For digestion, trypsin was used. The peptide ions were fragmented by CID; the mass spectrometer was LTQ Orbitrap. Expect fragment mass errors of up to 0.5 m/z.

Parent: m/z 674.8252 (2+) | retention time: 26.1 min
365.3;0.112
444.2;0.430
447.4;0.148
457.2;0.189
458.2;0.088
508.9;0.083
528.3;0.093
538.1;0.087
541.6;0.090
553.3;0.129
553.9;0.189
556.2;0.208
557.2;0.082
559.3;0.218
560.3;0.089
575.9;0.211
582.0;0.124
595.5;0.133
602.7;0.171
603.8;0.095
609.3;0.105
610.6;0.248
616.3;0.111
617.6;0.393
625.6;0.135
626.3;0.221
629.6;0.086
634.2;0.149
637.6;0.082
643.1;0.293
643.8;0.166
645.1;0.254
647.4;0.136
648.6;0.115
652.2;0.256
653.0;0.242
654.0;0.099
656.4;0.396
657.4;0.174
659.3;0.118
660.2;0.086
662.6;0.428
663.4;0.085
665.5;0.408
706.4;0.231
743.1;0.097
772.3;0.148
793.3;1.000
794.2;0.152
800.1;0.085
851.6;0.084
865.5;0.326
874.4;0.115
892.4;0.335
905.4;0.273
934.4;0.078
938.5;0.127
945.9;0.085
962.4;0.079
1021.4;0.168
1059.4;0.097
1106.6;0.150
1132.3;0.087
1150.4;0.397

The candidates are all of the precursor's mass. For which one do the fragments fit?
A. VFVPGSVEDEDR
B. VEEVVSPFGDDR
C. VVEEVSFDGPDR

The answer is C, VVEEVSFDGPDR. The b and y ions that match come to 3 for A, 10 for B and 15 for C.

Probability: 0.99
Labelled peaks:
ion	m/z
y4	444.2
b4	457.2
a5	528.3
b5	556.2
b5 iso1	557.2
y5	559.3
y5 iso1	560.3
y10^2	575.9
prec-18^2	665.5
y6	706.4
b7-18	772.3
y7	793.3
y7 iso1	794.2
y8-18	874.4
y8	892.4
b8	905.4
a9	934.4
b9	962.4
y9	1021.4
b10	1059.4
y10	1150.4